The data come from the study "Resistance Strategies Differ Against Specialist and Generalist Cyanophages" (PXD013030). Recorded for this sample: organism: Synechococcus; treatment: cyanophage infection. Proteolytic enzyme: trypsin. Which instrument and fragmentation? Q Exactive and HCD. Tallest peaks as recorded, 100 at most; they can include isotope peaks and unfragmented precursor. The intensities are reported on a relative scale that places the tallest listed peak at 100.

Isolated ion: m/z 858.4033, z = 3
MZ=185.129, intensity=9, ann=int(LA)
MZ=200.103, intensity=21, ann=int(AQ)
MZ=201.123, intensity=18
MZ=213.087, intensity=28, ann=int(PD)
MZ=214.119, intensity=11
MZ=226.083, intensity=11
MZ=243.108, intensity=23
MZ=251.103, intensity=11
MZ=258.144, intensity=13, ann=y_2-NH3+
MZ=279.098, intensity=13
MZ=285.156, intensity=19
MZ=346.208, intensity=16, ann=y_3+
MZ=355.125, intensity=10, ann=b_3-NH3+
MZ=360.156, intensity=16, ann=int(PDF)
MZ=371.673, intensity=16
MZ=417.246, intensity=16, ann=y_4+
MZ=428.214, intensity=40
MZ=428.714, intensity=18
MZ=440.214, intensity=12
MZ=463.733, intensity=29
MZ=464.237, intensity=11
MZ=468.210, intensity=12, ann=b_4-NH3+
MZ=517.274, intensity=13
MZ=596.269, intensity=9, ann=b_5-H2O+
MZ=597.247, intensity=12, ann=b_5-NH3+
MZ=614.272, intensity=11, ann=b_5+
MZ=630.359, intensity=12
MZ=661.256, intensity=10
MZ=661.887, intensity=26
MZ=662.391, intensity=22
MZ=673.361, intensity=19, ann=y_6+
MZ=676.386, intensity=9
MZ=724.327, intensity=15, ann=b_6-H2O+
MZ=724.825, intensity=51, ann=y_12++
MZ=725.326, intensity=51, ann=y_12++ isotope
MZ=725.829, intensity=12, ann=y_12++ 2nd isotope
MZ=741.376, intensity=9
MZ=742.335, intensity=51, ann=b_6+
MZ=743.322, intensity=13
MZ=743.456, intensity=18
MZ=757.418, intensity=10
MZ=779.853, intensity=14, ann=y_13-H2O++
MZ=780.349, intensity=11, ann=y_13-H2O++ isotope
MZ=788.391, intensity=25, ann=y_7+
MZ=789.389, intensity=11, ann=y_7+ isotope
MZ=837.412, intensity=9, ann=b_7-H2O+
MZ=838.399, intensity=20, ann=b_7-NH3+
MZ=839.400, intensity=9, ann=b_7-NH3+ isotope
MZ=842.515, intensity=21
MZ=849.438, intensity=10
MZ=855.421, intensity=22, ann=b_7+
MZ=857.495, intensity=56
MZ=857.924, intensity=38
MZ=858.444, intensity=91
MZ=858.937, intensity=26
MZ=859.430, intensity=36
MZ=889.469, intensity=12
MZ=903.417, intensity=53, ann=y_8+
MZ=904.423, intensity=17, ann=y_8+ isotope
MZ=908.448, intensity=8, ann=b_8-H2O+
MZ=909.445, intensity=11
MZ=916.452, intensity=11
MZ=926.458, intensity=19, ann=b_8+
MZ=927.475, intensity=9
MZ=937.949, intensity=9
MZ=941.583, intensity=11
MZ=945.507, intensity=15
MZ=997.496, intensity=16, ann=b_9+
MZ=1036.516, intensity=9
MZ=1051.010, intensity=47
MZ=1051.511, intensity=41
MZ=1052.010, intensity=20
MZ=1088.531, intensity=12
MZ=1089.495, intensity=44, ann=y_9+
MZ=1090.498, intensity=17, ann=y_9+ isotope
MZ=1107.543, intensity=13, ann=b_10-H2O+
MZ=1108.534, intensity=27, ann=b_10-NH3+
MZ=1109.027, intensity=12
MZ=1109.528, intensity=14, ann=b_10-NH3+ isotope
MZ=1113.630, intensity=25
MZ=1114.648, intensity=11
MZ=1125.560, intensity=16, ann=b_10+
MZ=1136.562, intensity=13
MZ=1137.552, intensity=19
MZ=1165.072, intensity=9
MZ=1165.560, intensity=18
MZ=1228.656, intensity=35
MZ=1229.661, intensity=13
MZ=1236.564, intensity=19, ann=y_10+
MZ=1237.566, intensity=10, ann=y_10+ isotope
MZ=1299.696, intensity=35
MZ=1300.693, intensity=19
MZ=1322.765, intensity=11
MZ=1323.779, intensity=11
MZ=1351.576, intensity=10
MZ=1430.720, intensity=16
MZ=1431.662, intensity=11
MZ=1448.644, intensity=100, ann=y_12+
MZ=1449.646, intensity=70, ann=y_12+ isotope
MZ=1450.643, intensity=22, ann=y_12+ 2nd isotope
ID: QQDLEQLAAQPDFWDDQQAAQK (99%)
PTMs: none | Calculated mass: 2572.1830 Da | Error: +2.0 ppm | Intensity explained: 46% | Bond coverage: 13 of 21 | Precursor neutral mass: 2572.188 Da | Order not shown by the fragments: Q1-E5, P11-D12, A20-K22